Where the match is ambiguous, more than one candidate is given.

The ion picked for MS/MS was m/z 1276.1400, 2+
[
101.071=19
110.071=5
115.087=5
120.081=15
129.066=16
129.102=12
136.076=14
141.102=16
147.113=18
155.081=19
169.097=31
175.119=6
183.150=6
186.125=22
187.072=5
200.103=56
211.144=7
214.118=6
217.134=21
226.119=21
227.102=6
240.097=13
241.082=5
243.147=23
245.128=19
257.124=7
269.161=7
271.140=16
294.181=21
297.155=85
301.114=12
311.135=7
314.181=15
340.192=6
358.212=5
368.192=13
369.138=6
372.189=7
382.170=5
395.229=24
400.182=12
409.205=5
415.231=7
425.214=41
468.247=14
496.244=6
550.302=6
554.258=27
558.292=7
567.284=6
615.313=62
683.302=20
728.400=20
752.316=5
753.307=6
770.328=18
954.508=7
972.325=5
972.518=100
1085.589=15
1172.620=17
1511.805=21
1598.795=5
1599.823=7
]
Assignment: GAAAPAQQEESPELSLPFIGYTFK (prob. 0.99)
Molecular formula: C117H175N27O37
Mass error: +0.5 ppm
Bond coverage: 13 of 23
Protein's organism: Neurospora crassa
Annotated peaks: y8 at 972.518, internal PAQ at 297.155, y5 at 615.313, b3 at 200.103, internal PAQQ at 425.214, internal AP at 169.097, internal PAQQE at 554.258, y3 at 395.229, a4 at 243.147, internal PF-CO at 217.134, y13 at 1511.805, y2 at 294.181, y6 at 728.400, internal PAQQEE at 683.302, a2 at 101.071, internal PF at 245.128, y1 at 147.113, internal AP-CO at 141.102, b4 at 271.140, b2 at 129.066, imm F at 120.081, imm Y at 136.076, b5 at 368.192, y1-H2O at 129.102, internal QQ at 257.124, internal LP at 211.144, y4 at 558.292, y8-H2O at 954.508, internal PFIG at 415.231, internal LP-CO at 183.150, internal PE at 227.102, b7 at 567.284, internal AAA at 214.118, internal LPF at 358.212

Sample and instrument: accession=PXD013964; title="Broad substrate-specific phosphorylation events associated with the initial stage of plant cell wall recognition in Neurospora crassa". Organism of origin: Neurospora crassa. Conditions of this sample: strain: FGSC 2489; genotype: wild type; medium: Vogel's salts, pre-grown on 2% sucrose; treatment: glucomannodextrins; dose: 2 mM; time: 2 minute. The proteins were cleaved with trypsin. Analysis was carried out on Q Exactive.